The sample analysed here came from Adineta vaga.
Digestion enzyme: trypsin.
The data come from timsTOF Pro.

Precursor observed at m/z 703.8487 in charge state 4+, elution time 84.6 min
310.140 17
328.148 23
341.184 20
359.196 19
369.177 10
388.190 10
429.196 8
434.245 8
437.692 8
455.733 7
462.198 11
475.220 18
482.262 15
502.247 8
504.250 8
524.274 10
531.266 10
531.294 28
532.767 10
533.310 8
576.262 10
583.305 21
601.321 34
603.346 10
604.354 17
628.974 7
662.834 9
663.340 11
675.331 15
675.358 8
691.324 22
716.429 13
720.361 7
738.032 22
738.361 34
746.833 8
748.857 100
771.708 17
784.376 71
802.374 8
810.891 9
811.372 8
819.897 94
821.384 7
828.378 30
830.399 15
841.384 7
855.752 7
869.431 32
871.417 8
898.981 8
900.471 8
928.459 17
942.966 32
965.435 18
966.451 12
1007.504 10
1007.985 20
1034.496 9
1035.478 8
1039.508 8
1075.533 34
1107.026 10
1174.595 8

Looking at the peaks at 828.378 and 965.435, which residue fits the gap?
The separation is 137.057, consistent with histidine (H) at residue mass 137.059.

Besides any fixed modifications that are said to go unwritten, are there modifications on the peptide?
Reportable modification: yes; carbamidomethylation on C21.

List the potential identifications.
ETGVITPTEFVAAGDFLVHHC(+57.02)PTWK
Reliability: near certain, 99%
Alternatives: none

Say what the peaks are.
434.25 y3
531.29 y4
691.32 y5
828.38 y6
965.44 y7
532.77 y8 2+
662.83 y10 2+
720.36 y11 2+
748.86 y12 2+
784.38 y13 2+
819.90 y14 2+
869.43 y15 2+
942.97 y16 2+
628.97 y16 3+
1007.50 y17 2+
738.03 y19 3+
771.71 y20 3+
601.32 b6
928.46 b9
1075.53 b10
1174.60 b11
811.37 y6-NH3
810.89 y14-H2O 2+
369.18 b4-H2O
482.26 b5-H2O
583.31 b6-H2O
900.47 a9
310.14 PTE-H2O internal
328.15 PTE internal
429.20 TPTE internal
475.22 PTEF internal
663.34 y10 2+ iso1
738.36 y19 3+ iso1

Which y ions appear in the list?
y3, y4, y5, y6, y7, y8, y10, y11, y12, y13, y14, y15, y16, y17, y19 and y20.

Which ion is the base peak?
That's y12 2+ at m/z 748.857, in other words the last 12 residues (GDFLVHHCPTWK), charge 2+.